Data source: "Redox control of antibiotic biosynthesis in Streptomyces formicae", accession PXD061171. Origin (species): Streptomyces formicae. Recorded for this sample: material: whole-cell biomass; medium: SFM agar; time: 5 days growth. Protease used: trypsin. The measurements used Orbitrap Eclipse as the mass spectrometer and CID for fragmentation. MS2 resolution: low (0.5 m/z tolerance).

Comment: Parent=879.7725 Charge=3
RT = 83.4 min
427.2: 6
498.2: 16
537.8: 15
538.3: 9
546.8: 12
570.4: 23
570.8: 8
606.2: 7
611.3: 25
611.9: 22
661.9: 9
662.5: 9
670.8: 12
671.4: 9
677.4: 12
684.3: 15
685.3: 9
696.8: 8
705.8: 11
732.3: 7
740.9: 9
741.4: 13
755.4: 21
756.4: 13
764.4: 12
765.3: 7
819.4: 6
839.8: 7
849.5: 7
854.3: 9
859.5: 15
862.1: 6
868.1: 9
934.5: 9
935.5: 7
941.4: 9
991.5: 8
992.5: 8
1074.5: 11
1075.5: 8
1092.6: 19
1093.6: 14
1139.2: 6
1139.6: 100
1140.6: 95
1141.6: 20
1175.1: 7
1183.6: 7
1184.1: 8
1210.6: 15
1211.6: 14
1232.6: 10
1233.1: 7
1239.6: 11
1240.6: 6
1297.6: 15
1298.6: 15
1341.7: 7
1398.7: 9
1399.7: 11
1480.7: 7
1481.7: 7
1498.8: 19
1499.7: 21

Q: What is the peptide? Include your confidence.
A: [TMTpro]-GWESLGGTFTSAPTSVAWAHDR, probability 99%

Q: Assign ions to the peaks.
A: {"y3": 427.2, "y4": 498.2, "y5": 684.3, "y6": 755.4, "y7": 854.3, "y8": 941.4, "y10": 1139.6, "y10 2+": 570.4, "y11": 1210.6, "y12": 1297.6, "y13": 1398.7, "b3": 677.4, "b4": 764.4, "b6": 934.5, "b7": 991.5, "b8": 1092.6, "b9": 1239.6, "b12": 1498.8, "b20 2+": 1175.1, "b5-H2O": 859.5, "b8-H2O": 1074.5, "b12-H2O": 1480.7, "b12-H2O 2+": 740.9, "y5 M+1": 685.3, "y6 M+1": 756.4, "b4 M+1": 765.3, "b6 M+1": 935.5, "b8-H2O M+1": 1075.5, "b8 M+1": 1093.6, "y11 M+1": 1211.6, "b9 M+1": 1240.6, "y12 M+1": 1298.6, "b12-H2O M+1": 1481.7, "b12 M+1": 1499.7}

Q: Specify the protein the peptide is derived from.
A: Putative sialidase (KY5_7050c, A0A291QKH3), residues 313 to 334.

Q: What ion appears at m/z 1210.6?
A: The peak at m/z 1210.6 is assigned to y11, which represents the last 11 residues (APTSVAWAHDR), charge 1+.

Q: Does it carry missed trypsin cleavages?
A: Zero.

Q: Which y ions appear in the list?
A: y3, y4, y5, y6, y7, y8, y10, y11, y12 and y13.